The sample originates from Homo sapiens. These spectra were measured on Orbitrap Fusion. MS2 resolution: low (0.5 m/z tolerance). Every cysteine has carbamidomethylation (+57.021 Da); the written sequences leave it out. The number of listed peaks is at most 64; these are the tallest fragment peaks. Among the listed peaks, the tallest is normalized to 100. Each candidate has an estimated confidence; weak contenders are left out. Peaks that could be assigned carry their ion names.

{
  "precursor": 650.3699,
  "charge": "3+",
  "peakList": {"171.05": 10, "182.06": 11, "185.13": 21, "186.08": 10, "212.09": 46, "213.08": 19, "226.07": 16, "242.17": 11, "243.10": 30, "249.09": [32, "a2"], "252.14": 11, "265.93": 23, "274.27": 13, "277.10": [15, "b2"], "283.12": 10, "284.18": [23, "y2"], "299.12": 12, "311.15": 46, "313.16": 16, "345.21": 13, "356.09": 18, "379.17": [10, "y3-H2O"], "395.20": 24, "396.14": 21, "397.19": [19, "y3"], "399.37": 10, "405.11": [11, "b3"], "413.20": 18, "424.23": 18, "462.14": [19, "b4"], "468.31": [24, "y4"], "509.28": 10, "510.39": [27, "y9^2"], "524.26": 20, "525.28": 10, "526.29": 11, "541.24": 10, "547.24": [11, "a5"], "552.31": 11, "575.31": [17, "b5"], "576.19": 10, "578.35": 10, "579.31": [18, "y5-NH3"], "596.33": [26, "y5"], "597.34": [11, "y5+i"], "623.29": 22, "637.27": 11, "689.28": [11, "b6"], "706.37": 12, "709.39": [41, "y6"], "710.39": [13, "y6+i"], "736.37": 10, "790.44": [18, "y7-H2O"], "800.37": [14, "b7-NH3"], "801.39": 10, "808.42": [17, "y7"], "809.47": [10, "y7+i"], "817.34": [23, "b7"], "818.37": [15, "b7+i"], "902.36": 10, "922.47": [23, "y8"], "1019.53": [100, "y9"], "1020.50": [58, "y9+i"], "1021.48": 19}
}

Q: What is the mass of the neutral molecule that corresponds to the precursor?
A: From (m/z − 1.00728) × 3 we get 1948.088 Da.

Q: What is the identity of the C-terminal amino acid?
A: It is lysine (K).

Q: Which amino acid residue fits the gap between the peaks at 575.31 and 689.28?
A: Observed 113.97, residue mass 114.04, matched to asparagine (N).

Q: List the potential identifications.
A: LYQGINQLPNVIQALEK(+8.01)
ID confidence: 99%
Alternatives: n/a

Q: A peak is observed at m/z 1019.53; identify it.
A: Peak m/z 1019.53 -> y9: the last 9 residues (PNVIQALEK), charge 1+.

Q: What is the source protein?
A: DNA mismatch repair protein Msh2 (MSH2, P43246), residues 407 to 423.

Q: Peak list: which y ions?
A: y2, y3, y4, y5, y6, y7, y8 and y9.